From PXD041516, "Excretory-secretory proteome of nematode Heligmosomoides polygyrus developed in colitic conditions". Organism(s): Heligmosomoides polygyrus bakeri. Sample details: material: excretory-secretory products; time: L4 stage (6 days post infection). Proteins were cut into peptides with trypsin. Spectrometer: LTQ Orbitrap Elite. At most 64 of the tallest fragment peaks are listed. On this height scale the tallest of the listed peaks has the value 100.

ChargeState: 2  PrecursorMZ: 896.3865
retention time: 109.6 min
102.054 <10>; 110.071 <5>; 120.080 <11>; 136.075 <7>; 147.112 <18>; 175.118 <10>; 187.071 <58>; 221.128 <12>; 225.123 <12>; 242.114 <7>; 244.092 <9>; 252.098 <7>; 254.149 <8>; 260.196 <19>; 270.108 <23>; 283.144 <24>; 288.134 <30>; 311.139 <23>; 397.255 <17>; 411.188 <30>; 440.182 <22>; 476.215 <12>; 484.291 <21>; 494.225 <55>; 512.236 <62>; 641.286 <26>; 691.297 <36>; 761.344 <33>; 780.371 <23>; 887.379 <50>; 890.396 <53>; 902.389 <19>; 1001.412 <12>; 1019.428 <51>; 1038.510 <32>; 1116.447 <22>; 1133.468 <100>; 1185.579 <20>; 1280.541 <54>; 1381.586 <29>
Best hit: [-17.0265]-QLGETFNEEC[+45.9877]QSHLK (0.99)
PTMs: cyclisation to pyroglutamate on the N-terminus and methylthio (MMTS) blocking on C10
Formula: C75H114N20O27S2
Theoretical neutral mass: 1790.7604 Da
Precursor error: -1.1 ppm
Explained intensity: 71%
Cleavages seen: 11 of 14
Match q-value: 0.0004
Measured neutral mass: 1790.758 Da
Residues the ladder does not order: Q1-L2, G3-E4, C10-Q11
Ions assigned:
102.054	imm E
110.071	imm H
120.080	imm F
147.112	y1
187.071	int GE
225.123	b2
244.092	int NE
254.149	a3
260.196	y2
397.255	y3
411.188	b4
484.291	y4
494.225	b5-H2O
512.236	b5
641.286	b6-H2O
691.297	y11²⁺
761.344	y6
887.379	p-H2O²⁺
902.389	b8
1001.412	y8-H2O
1019.428	y8
1116.447	y9-NH3
1133.468	y9
1280.541	y10
1381.586	y11